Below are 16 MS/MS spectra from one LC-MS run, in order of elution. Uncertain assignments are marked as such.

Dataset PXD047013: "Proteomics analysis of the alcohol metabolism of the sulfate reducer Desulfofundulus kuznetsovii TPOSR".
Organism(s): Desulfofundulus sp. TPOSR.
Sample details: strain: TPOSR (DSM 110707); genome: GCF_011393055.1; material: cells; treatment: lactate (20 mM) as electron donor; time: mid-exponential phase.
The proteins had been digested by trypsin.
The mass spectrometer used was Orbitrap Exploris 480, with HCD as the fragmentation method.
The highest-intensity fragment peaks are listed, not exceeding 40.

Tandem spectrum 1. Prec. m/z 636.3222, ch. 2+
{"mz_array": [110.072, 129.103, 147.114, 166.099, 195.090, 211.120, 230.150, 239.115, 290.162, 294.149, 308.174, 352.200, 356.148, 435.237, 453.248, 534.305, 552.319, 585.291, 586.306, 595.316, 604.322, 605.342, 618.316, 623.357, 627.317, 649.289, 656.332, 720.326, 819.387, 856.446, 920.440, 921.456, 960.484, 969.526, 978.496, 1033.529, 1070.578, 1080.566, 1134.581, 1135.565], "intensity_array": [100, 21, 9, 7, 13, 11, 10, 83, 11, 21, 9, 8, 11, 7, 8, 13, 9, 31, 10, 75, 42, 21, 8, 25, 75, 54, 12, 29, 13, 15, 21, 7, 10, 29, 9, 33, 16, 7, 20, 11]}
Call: HTLTVAPEEM(ox)K [almost certain]
Precursor mass error: +5.6 ppm
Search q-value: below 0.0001
Protein: Threonine synthase (SAMN02745219_00187, A0A1M6ALV0)
Residues whose order the peaks leave open: P7-E9
Assignments: {"y1 +K": 147.114, "y2 +M(ox)": 294.149, "y5 +PEE": 649.289, "y6 +A": 720.326, "y7 +V": 819.387, "y8 +T": 920.440, "y9 +L": 1033.529, "y10 +T": 1134.581, "b2 +HT": 239.115, "b3 +L": 352.200, "b4 +T": 453.248, "b5 +V": 552.319, "b6 +A": 623.357, "b9 +PEE": 978.496, "y1-H2O": 129.103, "y2-CH4SO": 230.150, "y5-CH4SO": 585.291, "y6-CH4SO": 656.332, "y8-CH4SO": 856.446, "y9-CH4SO": 969.526, "y10-CH4SO": 1070.578, "b4-H2O": 435.237, "b5-H2O": 534.305, "b6-H2O": 605.342, "b9-H2O": 960.484, "a2": 211.120, "p-CH4SO++": 604.322, "p-H2O++": 627.317, "internal PEE": 356.148, "immonium H": 110.072}

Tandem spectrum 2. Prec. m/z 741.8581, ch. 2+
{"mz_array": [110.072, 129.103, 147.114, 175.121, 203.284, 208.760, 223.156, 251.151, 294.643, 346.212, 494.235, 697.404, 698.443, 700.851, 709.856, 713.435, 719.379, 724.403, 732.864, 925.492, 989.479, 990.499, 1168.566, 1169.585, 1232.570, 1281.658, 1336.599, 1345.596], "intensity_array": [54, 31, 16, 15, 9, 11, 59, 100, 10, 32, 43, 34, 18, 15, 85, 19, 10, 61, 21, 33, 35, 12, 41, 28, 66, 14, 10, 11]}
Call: HLGGEPLNM(ox)GDAGAK [highly likely]
Precursor mass error: +5.6 ppm
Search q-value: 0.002
Protein: DUF3786 domain-containing protein (SAMN02745219_00942, A0A1M6DKE7)
Residues whose order the peaks leave open: H1-L2, G3-E5, P6-D11, A12-A14
Assignments: {"y1 +K": 147.114, "y4 +AGA": 346.212, "y10": 989.479, "y13 +GGE": 1232.570, "b2 +HL": 251.151, "b5 +GGE": 494.235, "b14": 1336.599, "y1-H2O": 129.103, "y13-CH4SO": 1168.566, "y14-CH4SO": 1281.658, "a2": 223.156, "p-CH4SO++": 709.856, "p-H2O++": 732.864, "immonium H": 110.072}

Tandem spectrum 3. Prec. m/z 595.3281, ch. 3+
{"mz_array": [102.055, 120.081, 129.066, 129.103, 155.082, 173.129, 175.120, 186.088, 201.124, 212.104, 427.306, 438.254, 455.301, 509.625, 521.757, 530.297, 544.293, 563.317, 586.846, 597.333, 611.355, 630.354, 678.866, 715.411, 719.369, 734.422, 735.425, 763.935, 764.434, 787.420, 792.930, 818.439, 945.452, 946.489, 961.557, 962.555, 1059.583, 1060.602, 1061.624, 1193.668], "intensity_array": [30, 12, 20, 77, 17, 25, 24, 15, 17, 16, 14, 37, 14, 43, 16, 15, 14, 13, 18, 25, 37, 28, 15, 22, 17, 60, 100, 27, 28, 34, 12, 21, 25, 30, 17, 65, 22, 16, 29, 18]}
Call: VTVQYPEEKVPLPER [highly likely]
Precursor mass error: +6.1 ppm
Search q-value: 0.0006
Protein: NADH-quinone oxidoreductase subunit I (SAMN02745219_02984, A0A1M6KW33)
Residues whose order the peaks leave open: V1-T2, V3-Q4, P6-V10, P11-E14
Assignments: {"y1 +R": 175.120, "y5": 611.355, "y10": 1193.668, "y10++": 597.333, "y11++ +Y": 678.866, "b2 +VT": 201.124, "a2": 173.129, "immonium E": 102.055}

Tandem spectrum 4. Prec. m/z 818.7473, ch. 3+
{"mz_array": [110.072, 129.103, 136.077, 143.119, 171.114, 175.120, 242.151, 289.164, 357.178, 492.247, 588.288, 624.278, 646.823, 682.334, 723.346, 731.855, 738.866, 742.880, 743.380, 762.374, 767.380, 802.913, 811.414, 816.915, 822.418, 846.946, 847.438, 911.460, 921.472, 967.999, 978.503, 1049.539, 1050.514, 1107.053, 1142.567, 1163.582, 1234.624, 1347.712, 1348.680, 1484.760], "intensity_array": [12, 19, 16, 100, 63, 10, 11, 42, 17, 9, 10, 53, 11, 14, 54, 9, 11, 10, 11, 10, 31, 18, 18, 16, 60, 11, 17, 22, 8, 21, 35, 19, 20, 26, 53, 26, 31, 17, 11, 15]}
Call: AVADYLEAHHLAGQGVVVGYDNR [almost certain]
Precursor mass error: +4.6 ppm
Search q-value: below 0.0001
Protein: Phosphoglucomutase (SAMN02745219_02185, A0A1M6I1P1)
Residues whose order the peaks leave open: A1-V2, G19-D21
Assignments: {"y1 +R": 175.120, "y2 +N": 289.164, "y5 +GYD": 624.278, "y6 +V": 723.346, "y7 +V": 822.418, "y8 +V": 921.472, "y9 +G": 978.503, "y11 +GQ": 1163.582, "y12 +A": 1234.624, "y13 +L": 1347.712, "y14 +H": 1484.760, "y14++": 742.880, "y15++ +H": 811.414, "y16++ +A": 846.946, "y17++ +E": 911.460, "y18++ +L": 967.999, "y19++ +Y": 1049.539, "y20++ +D": 1107.053, "y21++ +A": 1142.567, "b2 +AV": 171.114, "b3 +A": 242.151, "b4 +D": 357.178, "b7 +YLE": 762.374, "b13": 1348.680, "b14++ +Q": 738.866, "b15++ +G": 767.380, "b16++ +V": 816.915, "y15-NH3++": 802.913, "a2": 143.119, "immonium H": 110.072, "immonium Y": 136.077, "y14++ isotope": 743.380}

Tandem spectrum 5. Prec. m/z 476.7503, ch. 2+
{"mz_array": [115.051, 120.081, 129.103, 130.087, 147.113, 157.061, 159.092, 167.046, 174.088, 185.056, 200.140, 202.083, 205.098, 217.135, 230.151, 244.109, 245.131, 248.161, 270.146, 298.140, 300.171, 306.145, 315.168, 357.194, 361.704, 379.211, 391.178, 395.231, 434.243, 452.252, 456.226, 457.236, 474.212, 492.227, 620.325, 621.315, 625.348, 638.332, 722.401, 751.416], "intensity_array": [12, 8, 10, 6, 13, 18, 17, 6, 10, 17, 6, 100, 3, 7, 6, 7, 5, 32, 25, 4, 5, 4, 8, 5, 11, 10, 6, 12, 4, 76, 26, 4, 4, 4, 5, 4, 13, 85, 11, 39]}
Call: SNIWGFTK [almost certain]
Precursor mass error: +4.9 ppm
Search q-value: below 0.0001
Protein: Aspartate carbamoyltransferase (pyrB, A0A1M6BSZ0)
Residues whose order the peaks leave open: S1-N2
Assignments: {"y1 +K": 147.113, "y2 +T": 248.161, "y3 +F": 395.231, "y4 +G": 452.252, "y5 +W": 638.332, "y6 +I": 751.416, "b2 +SN": 202.083, "b3 +I": 315.168, "y1-H2O": 129.103, "y1-NH3": 130.087, "y2-H2O": 230.151, "y4-H2O": 434.243, "y5-H2O": 620.325, "b2-NH3": 185.056, "b3-NH3": 298.140, "a2": 174.088, "internal GF": 205.098, "internal WG": 244.109, "internal IW": 300.171, "internal GFT": 306.145, "internal IWG": 357.194, "internal WGF": 391.178, "internal WGFT": 492.227, "immonium F": 120.081, "immonium W": 159.092}

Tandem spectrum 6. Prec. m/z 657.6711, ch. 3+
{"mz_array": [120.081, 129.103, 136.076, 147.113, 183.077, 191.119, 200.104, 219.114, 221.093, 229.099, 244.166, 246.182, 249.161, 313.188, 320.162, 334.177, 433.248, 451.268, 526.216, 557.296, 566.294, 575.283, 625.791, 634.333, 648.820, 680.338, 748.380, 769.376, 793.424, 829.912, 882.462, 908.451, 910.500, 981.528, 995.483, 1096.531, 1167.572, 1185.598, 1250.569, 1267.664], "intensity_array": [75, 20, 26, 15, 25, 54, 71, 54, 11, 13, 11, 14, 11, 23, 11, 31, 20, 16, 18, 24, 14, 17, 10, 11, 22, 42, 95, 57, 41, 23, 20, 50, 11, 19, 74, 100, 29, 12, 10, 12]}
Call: AQLYPMVEEHELGVEVK [highly likely]
Precursor mass error: +4.8 ppm
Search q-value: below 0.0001
Protein: Fe-S oxidoreductase (SAMN02745219_00879, A0A1M6DAP5)
Residues whose order the peaks leave open: A1-Q2, P5-M6, V7-E9, H10-E15
Assignments: {"y1 +K": 147.113, "y2 +V": 246.182, "y8": 910.500, "y11 +VEE": 1267.664, "y11++": 634.333, "y13++ +PM": 748.380, "y14++ +Y": 829.912, "b2 +AQ": 200.104, "b3 +L": 313.188, "y1-H2O": 129.103, "b2-NH3": 183.077, "immonium Y": 136.076}
Another precursor seems to contribute: FATSDLNDLYR [z=2] - b2 219.114, b3 320.162, y3 451.268, y4 566.294, y5 680.338, y6 793.424, y7 908.451, y8 995.483, y9 1096.531, y10 1167.572

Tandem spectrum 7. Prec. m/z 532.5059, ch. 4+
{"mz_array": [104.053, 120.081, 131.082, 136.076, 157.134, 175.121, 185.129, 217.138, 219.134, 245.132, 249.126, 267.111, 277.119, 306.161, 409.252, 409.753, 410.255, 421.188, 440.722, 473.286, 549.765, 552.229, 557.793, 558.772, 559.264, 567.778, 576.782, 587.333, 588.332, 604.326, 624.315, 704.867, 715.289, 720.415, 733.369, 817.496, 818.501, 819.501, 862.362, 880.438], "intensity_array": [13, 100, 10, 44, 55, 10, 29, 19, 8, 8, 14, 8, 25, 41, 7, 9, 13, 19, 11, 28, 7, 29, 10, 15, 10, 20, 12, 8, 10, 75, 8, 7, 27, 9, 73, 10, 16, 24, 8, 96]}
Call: EHSKEPLETTIFYMDMR [almost certain]
Precursor mass error: +6.2 ppm
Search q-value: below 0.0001
Residues whose order the peaks leave open: E1-H2, S3-T10
Assignments: {"y1 +R": 175.121, "y2 +M": 306.161, "y3 +D": 421.188, "y4 +M": 552.229, "y5 +Y": 715.289, "y6 +F": 862.362, "b2 +EH": 267.111, "b10++": 576.782, "b10-H2O++": 567.778, "b11-H2O++": 624.315, "immonium M": 104.053, "immonium F": 120.081, "immonium Y": 136.076}
Another precursor seems to contribute: ALFEMANIR [z=2] - b2 185.129, y4 473.286, y5 604.326, y6 733.369, y7 880.438

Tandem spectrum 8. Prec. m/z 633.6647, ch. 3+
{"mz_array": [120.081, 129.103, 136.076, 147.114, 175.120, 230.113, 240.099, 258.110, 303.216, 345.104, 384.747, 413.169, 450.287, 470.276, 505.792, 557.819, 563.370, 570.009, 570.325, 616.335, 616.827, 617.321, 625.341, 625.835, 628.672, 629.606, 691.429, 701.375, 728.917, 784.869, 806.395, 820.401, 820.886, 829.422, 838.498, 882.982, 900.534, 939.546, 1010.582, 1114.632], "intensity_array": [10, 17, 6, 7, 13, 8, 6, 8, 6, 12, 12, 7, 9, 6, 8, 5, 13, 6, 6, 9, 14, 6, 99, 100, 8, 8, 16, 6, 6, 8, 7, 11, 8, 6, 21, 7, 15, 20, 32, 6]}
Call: DGGDVELVDVGADGVVKVR [about even]
Assignments: {"y1 +R": 175.120, "y9": 900.534, "y11 +DV": 1114.632, "y11++": 557.819, "b4": 345.104}

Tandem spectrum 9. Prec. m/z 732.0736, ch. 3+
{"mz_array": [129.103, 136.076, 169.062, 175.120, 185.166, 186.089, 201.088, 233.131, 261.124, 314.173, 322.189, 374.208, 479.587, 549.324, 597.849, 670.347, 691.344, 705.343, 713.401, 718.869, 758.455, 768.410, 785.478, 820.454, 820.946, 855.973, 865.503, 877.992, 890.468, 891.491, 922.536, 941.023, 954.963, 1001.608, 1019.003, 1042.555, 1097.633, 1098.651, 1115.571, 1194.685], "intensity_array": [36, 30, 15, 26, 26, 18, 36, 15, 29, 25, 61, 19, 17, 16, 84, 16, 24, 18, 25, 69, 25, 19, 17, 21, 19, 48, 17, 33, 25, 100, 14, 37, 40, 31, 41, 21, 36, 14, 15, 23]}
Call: EALVAAVDGRLVDLSYPLHR [highly likely]
Precursor mass error: +3.8 ppm
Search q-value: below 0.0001
Protein: Threonine--tRNA ligase (thrS, A0A1M6F7E6)
Residues whose order the peaks leave open: E1-A2, V7-D8, G9-V12, D13-H19
Assignments: {"y1 +R": 175.120, "y12++": 713.401, "y14++ +VD": 820.454, "y15++ +A": 855.973, "y16++ +A": 891.491, "y17++ +V": 941.023, "b2 +EA": 201.088, "b3 +L": 314.173, "b12": 1194.685, "b12++": 597.849, "internal YPL": 374.208, "immonium Y": 136.076}

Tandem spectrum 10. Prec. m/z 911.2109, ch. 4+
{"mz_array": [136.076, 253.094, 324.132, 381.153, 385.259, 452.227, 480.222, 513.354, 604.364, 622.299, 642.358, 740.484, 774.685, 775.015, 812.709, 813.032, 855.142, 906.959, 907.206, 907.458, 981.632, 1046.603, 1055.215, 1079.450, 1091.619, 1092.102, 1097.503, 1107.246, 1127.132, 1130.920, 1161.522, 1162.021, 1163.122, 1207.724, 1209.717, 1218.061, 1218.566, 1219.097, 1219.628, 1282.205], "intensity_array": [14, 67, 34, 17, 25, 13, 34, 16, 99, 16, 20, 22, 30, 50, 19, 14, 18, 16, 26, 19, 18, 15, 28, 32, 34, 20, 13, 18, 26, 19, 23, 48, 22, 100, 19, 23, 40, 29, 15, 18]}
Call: DHAGVGTYYDPYDAHRIFDQIPEGALNIKPIR [highly likely]
Precursor mass error: +2.3 ppm
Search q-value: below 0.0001
Protein: sulfate adenylyltransferase (SAMN02745219_03055, A0A1M6L4S9)
Residues whose order the peaks leave open: D1-H2, G6-D10, P11-D19, P22-E23, G24-L26, N27-I28, P30-R32
Assignments: {"y3 +PIR": 385.259, "y4 +K": 513.354, "y6 +NI": 740.484, "y9 +GAL": 981.632, "y11 +PE": 1207.724, "y11++": 604.364, "y22++": 1282.205, "y22+++": 855.142, "b2 +DH": 253.094, "b3 +A": 324.132, "b4 +G": 381.153, "b5 +V": 480.222, "b10": 1079.450, "b19++": 1097.503, "b20++ +Q": 1161.522, "b20+++": 774.685, "b21++ +I": 1218.061, "a5": 452.227, "p-NH3++++": 906.959, "immonium Y": 136.076, "b20+++ isotope": 775.015, "p-NH3++++ isotope": 907.206, "p-NH3++++ 2nd isotope": 907.458, "b20++ isotope": 1162.021, "b21++ isotope": 1218.566}

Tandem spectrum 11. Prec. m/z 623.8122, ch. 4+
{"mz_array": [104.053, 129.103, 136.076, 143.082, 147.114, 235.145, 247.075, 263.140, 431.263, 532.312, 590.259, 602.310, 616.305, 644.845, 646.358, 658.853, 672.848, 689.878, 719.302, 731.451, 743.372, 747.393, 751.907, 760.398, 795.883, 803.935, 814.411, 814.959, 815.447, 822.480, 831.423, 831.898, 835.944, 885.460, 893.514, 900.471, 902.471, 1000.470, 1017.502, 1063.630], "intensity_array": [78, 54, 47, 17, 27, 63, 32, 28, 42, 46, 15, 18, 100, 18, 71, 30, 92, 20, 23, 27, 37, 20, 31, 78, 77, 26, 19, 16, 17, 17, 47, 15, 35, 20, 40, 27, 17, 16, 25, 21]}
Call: GGKSMEEKLAAEIMDAANNTGGAVK [almost certain]
Precursor mass error: +6.0 ppm
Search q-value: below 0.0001
Protein: Small ribosomal subunit protein uS7 (rpsG, A0A1M6LYQ8)
Residues whose order the peaks leave open: G1-E6, K8-E12, G21-V24
Assignments: {"y1 +K": 147.114, "y5": 431.263, "y6 +T": 532.312, "y7 +N": 646.358, "y8 +N": 760.398, "y10 +AA": 902.471, "y11 +D": 1017.502, "b6": 590.259, "b7 +E": 719.302, "b12++": 616.305, "b13++ +I": 672.848, "b15++ +MD": 795.883, "y1-H2O": 129.103, "y8-NH3": 743.372, "y9-NH3": 814.411, "y11-NH3": 1000.470, "internal AA": 143.082, "internal MD": 247.075, "immonium M": 104.053}

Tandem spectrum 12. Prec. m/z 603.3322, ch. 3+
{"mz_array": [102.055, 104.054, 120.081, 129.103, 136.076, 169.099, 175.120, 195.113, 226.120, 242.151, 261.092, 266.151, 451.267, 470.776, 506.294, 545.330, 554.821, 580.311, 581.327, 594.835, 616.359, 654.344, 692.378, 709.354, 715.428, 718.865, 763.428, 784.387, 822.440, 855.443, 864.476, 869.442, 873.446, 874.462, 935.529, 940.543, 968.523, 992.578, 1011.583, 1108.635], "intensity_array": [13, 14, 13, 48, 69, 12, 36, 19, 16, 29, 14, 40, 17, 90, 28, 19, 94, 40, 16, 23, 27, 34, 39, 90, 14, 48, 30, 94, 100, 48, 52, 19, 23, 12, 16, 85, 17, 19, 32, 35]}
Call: EGGLKPQYIIEELYR [highly likely]
Precursor mass error: +12.8 ppm
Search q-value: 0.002
Protein: Acetolactate synthase (SAMN02745219_01101, A0A1M6E5D1)
Residues whose order the peaks leave open: E1-Y8, L13-Y14
Assignments: {"y1 +R": 175.120, "y3 +LY": 451.267, "y4 +E": 580.311, "y5 +E": 709.354, "y6 +I": 822.440, "y7 +I": 935.529, "b8": 873.446, "b7-H2O": 692.378, "b8-H2O": 855.443, "b9-H2O": 968.523, "a1": 102.055, "immonium Y": 136.076}

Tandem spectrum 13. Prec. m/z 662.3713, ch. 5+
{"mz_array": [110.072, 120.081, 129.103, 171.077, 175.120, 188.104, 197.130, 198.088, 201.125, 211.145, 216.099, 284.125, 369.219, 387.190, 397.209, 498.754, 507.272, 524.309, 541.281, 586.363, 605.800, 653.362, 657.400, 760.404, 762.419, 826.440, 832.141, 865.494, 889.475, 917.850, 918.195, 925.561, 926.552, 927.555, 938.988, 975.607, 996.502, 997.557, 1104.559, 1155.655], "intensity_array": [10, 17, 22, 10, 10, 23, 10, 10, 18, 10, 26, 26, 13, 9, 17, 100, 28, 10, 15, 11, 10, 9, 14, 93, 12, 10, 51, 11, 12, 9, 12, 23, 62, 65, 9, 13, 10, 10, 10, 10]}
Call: NTLDLSAVPLVKSLSHLPVIVDPSHATGDRR [about even]
Assignments: {"y1 +R": 175.120, "y9": 996.502, "y9++": 498.754, "y11++ +VD": 605.800, "y14++ +PVI": 760.404, "y14+++": 507.272, "y23+++": 832.141, "y26+++ +SAV": 917.850, "b2 +NT": 216.099, "b2-H2O": 198.088, "a2": 188.104, "internal VP": 197.130, "internal LS": 201.125, "internal PL": 211.145, "internal DLSA": 387.190, "internal PVIVD": 524.309, "immonium H": 110.072}

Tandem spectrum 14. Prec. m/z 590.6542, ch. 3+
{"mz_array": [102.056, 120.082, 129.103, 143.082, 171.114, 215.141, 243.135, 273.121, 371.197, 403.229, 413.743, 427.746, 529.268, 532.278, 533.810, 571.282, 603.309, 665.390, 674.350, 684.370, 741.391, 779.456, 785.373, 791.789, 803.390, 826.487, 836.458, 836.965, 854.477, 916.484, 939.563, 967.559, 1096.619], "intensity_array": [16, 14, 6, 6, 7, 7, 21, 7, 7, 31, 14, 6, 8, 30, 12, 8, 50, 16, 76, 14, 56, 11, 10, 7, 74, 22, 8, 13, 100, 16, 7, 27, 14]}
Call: EWLQALLEAELADIR [about even]
Assignments: {"y3 +DIR": 403.229, "y8": 916.484, "b6": 741.391, "b7 +L": 854.477, "b7-H2O": 836.458, "a1": 102.056, "a7": 826.487}

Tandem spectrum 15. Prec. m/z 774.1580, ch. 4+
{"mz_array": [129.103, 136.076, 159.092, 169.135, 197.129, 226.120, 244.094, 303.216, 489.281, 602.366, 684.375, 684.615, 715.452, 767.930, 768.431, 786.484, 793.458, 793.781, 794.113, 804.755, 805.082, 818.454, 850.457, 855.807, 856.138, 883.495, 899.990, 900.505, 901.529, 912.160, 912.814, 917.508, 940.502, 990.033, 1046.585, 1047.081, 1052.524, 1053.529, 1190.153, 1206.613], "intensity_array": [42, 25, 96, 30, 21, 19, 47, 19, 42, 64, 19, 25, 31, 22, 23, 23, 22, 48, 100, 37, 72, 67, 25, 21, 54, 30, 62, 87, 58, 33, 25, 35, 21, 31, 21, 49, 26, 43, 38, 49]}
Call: AFGPLPVPDTNWYTSNFFRLEAVAKPR [about even]
Assignments: {"y13++": 767.930, "y14++ +T": 818.454, "y15++ +Y": 899.990, "y20++": 1206.613, "immonium Y": 136.076, "immonium W": 159.092, "y13++ isotope": 768.431}
Another precursor seems to contribute: GAWLSTHGELPVEKTLTGVLVNAIIGEKR [z=4] - y2 303.216, y4 489.281, y5 602.366, y6 715.452, y7 786.484, b10 1052.524

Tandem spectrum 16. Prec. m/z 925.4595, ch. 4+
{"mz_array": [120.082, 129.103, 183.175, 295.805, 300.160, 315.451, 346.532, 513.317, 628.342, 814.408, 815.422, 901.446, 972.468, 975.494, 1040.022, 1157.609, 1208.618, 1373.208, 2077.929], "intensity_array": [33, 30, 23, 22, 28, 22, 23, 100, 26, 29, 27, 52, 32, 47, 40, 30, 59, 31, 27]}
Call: ADLVTNMVYEFPELQGVMGREYALASGEDPAVAR [about even]
Assignments: {"y5": 513.317, "y6 +D": 628.342, "y8 +GE": 814.408, "y9 +S": 901.446, "y10 +A": 972.468, "y23++": 1208.618, "b3 +ADL": 300.160, "b19-NH3": 2077.929, "immonium F": 120.082}